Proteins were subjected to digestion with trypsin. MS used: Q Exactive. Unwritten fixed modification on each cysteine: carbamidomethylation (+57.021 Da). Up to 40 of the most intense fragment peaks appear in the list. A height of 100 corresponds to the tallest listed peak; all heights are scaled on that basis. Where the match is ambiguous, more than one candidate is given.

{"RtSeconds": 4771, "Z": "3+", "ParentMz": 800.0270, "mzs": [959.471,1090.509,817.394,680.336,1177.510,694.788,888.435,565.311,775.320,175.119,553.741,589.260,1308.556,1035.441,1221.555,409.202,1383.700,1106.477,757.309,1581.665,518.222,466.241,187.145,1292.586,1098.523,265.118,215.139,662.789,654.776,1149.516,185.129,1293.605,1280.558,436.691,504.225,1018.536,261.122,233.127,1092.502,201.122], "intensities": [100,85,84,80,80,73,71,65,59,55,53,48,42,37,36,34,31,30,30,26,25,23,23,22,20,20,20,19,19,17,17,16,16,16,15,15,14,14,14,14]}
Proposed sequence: FGAGGAGGAGADGFGAAAGMAGSASDPRS
Est. probability: 0.60
Measured neutral mass: 2397.059 Da
Annotation:
518.22	y11²⁺
553.74	y12²⁺
589.26	y13²⁺
1035.44	y11
1106.48	y12
1177.51	y13